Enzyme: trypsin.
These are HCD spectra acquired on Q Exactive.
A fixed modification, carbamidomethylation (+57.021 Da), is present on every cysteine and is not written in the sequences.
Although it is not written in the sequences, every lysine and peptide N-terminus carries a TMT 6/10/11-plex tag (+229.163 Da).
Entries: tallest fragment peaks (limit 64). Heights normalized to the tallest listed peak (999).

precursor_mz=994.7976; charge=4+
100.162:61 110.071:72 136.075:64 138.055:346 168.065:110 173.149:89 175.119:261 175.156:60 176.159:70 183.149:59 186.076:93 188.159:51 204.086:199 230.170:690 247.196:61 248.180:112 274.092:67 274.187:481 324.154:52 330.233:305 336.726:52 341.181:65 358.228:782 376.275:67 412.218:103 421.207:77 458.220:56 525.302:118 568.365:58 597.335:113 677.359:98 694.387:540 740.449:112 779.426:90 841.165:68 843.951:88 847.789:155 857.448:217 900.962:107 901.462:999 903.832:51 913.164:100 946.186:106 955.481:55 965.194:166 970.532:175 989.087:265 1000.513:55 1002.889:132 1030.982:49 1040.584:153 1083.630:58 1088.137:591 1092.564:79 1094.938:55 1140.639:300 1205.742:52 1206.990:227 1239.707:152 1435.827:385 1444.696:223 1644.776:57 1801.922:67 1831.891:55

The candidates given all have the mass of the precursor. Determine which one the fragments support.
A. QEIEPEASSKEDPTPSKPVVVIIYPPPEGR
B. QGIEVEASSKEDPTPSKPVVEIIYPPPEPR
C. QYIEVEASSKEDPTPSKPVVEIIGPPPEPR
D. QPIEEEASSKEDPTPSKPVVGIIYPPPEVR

Option D, QPIEEEASSKEDPTPSKPVVGIIYPPPEVR. Ion matches (b and y): 18 for A, 3 for B, 3 for C and 27 for D.

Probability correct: 99%
Fragment matches:
- 901.462: b12(2+)
- 358.228: b1
- 230.170: whole tag
- 1088.137: y18(2+)
- 694.387: y6
- 274.187: y2
- 1435.827: y13
- 330.233: a1
- 1140.639: y10
- 989.087: y16(2+)
- 175.119: y1
- 1206.990: y29(3+)
- 857.448: y7
- 970.532: y8
- 965.194: b21(3+)
- 847.789: b17(3+)
- 1040.584: b23(3+)
- 1239.707: y11
- 1002.889: b22(3+)
- 597.335: y5
- 740.449: internal-PTPSK
- 946.186: b20(3+)
- 913.164: b19(3+)
- 677.359: y6-NH3
- 779.426: b10(2+)
- 843.951: b11(2+)
- 1092.564: b16(2+)
- 421.207: internal-PPPE
- 1801.922: b12
- 136.075: imm. Y
- 568.365: b3
- 1094.938: b24(3+)
- 1000.513: b14(2+)
- 324.154: internal-PPE